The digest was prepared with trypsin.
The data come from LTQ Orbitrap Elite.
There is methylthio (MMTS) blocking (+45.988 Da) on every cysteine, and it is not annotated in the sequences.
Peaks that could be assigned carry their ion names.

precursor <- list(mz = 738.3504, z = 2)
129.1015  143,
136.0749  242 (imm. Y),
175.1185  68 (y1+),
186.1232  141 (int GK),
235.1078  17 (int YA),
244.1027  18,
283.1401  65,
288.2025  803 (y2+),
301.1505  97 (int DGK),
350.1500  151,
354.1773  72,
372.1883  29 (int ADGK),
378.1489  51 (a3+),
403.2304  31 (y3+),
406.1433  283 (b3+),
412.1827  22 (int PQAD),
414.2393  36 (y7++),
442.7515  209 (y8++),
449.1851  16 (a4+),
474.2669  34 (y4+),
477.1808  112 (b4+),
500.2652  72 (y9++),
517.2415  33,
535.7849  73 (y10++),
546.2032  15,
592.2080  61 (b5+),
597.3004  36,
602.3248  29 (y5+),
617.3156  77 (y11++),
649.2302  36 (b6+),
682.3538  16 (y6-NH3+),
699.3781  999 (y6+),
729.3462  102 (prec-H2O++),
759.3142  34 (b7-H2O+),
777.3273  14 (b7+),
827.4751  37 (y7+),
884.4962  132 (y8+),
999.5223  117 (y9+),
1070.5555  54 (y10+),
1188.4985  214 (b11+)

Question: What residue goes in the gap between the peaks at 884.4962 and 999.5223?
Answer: A residue mass of 115.0269, that of aspartate (D), matches the observed gap of 115.0261.

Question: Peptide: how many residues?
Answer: Peptide length = 13 residues.

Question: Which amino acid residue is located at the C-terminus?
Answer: Arginine, i.e. R.

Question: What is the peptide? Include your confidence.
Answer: [Gln->pyro-Glu]-QMYADGKPQADIR
Assignment confidence: high, 99%

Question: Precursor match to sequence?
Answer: That is an error of -0.8 ppm, since the calculated m/z is 738.3510.